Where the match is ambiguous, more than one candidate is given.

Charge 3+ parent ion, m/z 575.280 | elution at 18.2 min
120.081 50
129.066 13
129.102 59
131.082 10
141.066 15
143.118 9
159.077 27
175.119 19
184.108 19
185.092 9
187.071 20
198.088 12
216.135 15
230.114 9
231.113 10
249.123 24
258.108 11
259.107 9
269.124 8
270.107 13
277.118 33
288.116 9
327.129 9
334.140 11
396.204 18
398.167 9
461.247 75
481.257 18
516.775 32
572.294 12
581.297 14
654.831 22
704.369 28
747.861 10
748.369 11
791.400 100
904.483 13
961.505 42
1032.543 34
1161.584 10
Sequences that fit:
1. AGTGEFEAGISKDGQTR (prob. 99%)
Mods: none | Monoisotopic mass: 1722.8173 Da | Matched intensity: 85% | Bond coverage: 11 of 16 | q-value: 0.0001 | Termini: one end was not made by the enzyme | Residues whose order the peaks leave open: A1-G2, G4-E5, K12-D13, G14-T16
Fragment annotation: 120.081 imm(F), 129.066 b2, 131.082 internal-GT-CO, 141.066 internal-GT-H2O, 159.077 internal-GT, 175.119 y1, 187.071 internal-GE, 216.135 internal-SK, 230.114 b3, 249.123 internal-EF-CO, 258.108 internal-EAG, 259.107 internal-EF-H2O, 269.124 b4-H2O, 270.107 internal-TGE-H2O, 277.118 internal-EF, 288.116 internal-TGE, 334.140 internal-GEF, 396.204 y7²⁺, 398.167 b5-H2O, 461.247 y4, 481.257 y9²⁺, 516.775 y10²⁺, 572.294 y11-H2O²⁺, 581.297 y11²⁺, 654.831 y12²⁺, 704.369 y6, 747.861 y14²⁺, 748.369 y14²⁺ 13C, 791.400 y7, 904.483 y8, 961.505 y9, 1032.543 y10, 1161.584 y11

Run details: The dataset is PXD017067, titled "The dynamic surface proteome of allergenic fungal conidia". Recorded for this sample: organism: Alternaria alternata; material: resting conidia. Proteolysis: trypsin. The measurements were made on Q Exactive.